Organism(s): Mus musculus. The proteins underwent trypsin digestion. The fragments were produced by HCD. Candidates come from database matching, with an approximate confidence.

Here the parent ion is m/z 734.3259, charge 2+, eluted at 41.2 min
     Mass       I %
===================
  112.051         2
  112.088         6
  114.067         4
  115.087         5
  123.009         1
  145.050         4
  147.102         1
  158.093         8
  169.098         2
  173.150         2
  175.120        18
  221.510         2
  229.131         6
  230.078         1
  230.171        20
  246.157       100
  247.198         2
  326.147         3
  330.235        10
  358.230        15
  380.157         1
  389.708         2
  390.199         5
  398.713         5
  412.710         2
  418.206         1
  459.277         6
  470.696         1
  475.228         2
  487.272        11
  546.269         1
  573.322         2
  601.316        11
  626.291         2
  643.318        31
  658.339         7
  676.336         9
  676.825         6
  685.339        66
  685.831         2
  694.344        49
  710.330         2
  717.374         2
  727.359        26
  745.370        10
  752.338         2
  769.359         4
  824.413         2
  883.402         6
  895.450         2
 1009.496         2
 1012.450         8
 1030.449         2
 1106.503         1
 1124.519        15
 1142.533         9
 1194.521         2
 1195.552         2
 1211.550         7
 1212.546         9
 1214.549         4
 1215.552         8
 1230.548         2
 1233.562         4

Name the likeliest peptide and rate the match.
[+229.1629]-QENGS[+79.9663]PAGGDAR
Match confidence: near certain, 99%

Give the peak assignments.
y2 at 246.16, precursor-H3PO4^2 at 685.34, y7 at 643.32, b5-H3PO4 at 727.36, cleaved tag at 230.17, y1 at 175.12, b10-H3PO4 at 1124.52, b1 at 358.23, b3 at 601.32, b2 at 487.27, a1 at 330.24, y1-NH3 at 158.09, y11-H3PO4 at 1012.45, b4 at 658.34, Imm-R-NH3 at 112.09, y2-NH3 at 229.13, a2 at 459.28, y10-H3PO4 at 883.40, y9-H3PO4 at 769.36, a3 at 573.32, b9-H3PO4 at 1009.50, y5 at 475.23, y7-NH3 at 626.29, b7-H3PO4 at 895.45, b6-H3PO4 at 824.41, int(PA) at 169.10, b11-H3PO4 at 1195.55, int(GGD) at 230.08, y4 at 418.21, y6 at 546.27